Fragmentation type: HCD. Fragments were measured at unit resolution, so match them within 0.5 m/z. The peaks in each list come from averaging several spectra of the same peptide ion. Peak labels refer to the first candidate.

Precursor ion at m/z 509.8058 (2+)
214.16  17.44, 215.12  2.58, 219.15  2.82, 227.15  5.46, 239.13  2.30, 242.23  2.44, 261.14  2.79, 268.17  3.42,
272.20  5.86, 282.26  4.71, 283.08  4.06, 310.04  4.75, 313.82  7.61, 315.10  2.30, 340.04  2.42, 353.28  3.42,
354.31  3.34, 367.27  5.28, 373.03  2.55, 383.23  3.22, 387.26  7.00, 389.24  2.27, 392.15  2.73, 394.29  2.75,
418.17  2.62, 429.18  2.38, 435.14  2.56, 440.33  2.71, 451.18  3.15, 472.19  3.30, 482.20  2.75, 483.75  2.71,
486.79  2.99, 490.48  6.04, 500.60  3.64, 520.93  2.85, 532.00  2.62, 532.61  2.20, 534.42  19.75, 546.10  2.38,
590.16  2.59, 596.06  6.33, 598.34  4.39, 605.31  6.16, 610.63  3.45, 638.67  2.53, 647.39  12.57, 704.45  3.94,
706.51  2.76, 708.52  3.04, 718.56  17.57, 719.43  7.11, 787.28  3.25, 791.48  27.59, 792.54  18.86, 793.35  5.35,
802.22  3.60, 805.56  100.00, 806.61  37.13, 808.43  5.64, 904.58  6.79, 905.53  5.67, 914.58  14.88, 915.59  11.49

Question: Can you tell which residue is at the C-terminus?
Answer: Arginine, symbol R.

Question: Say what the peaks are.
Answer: y3 +LVR at 387.26, y4 +F at 534.42, y5 +L at 647.39, y6 +A at 718.56, y7 +S at 805.56, y8 +V at 904.58, b2 +NV at 214.16, y6 13C at 719.43, y7 13C at 806.61

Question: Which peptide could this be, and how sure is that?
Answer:
* NVSALFLVR (99%)

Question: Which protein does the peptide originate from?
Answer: ADP compounds hydrolase NudE (nudE, P45799), residues 169 to 177.

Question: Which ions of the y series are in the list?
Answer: y3, y4, y5, y6, y7 and y8.